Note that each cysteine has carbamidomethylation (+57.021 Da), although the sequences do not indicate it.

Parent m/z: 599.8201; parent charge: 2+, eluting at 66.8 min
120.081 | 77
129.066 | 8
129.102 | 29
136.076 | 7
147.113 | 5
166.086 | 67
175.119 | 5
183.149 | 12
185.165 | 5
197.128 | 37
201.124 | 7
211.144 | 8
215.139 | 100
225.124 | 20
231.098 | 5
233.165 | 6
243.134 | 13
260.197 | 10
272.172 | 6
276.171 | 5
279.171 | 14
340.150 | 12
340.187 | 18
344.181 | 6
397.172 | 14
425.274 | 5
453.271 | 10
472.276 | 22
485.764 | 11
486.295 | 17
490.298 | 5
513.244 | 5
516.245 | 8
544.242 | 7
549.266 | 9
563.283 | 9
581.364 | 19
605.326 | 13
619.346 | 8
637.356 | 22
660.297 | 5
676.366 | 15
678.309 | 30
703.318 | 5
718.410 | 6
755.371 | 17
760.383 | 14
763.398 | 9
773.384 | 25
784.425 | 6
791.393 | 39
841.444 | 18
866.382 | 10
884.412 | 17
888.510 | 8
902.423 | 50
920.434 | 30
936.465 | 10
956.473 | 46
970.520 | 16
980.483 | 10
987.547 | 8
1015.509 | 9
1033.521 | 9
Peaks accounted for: 175.119 -> y1, 760.383 -> y6, 970.520 -> y8, 485.764 -> y8^2+, 201.124 -> a2
Peptide candidates:
#1 DIPLEIDLDR, weak, 40%

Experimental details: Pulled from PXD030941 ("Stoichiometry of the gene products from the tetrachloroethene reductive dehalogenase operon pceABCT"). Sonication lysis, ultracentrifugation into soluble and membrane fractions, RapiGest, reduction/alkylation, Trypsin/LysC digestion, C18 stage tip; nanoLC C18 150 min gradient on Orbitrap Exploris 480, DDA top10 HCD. The enzyme used for digestion was trypsin. Instrument of acquisition: Orbitrap Exploris 480.